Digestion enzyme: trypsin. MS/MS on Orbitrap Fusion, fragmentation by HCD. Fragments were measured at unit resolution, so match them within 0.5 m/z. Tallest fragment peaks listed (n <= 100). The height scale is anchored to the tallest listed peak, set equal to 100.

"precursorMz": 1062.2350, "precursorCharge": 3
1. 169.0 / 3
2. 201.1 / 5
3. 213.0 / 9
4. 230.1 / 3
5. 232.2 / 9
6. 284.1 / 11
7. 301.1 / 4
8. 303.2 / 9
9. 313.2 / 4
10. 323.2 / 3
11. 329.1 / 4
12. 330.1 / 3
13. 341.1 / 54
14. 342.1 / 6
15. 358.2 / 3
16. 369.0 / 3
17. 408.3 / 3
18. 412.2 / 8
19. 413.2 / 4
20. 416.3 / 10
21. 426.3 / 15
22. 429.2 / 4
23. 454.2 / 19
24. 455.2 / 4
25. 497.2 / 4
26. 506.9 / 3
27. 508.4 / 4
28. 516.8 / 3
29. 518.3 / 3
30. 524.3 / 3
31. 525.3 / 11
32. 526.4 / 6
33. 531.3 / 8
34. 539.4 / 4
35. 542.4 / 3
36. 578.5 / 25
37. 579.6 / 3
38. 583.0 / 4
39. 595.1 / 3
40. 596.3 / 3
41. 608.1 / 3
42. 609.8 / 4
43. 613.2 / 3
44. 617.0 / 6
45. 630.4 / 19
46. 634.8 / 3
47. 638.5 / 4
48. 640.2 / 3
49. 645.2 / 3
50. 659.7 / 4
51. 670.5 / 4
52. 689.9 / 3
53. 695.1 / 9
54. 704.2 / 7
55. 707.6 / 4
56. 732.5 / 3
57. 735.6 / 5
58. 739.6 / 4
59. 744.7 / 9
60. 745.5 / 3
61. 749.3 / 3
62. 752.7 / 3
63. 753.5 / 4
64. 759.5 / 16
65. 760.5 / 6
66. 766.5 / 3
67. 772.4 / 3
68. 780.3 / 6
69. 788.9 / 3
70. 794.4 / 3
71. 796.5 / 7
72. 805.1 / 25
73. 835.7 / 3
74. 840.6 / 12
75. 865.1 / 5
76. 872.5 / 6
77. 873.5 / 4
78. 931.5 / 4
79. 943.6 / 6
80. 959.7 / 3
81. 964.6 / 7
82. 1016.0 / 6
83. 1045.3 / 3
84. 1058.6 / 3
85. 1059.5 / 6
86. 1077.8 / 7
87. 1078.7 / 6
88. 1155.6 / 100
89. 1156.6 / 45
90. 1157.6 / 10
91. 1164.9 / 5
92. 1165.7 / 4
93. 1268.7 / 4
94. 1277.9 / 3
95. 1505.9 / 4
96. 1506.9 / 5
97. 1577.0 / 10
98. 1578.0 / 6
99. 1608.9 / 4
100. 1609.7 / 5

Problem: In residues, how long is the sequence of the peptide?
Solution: Its length is 31 residues.

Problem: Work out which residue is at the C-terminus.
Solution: Arginine [R].

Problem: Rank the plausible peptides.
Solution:
1. GGTLNVALHTLSLEVAPDQIPDAIEVDLAGR 99%

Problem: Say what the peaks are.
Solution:
232.2 → y2 +GR
303.2 → y3 +A
416.3 → y4 +L
531.3 → y5 +D
630.4 → y6 +V
759.5 → y7 +E
872.5 → y8 +I
943.6 → y9 +A
1058.6 → y10 +D
1155.6 → y11 +P
578.5 → y11++
1268.7 → y12 +I
634.8 → y12++
1608.9 → y15 +PDQ
805.1 → y15++
840.6 → y16++ +A
542.4 → b6
964.6 → b10
753.5 → b15++
1577.0 → b16 +A
426.3 → b5-NH3
524.3 → b6-H2O
525.3 → b6-NH3
695.1 → b14-H2O++
744.7 → b15-H2O++
760.5 → y7 iso1
873.5 → y8 iso1
1156.6 → y11 iso1
1578.0 → b16 iso1
1609.7 → y15 iso1

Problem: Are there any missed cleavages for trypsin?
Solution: No missed cleavages.

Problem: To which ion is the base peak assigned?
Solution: At m/z 1155.6 the ion is y11, which denotes the last 11 residues (PDAIEVDLAGR), charge 1+.

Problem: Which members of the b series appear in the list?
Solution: b6, b10, b15 and b16.

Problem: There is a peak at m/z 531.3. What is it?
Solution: m/z 531.3, ion y5, the last 5 residues (DLAGR), charge 1+.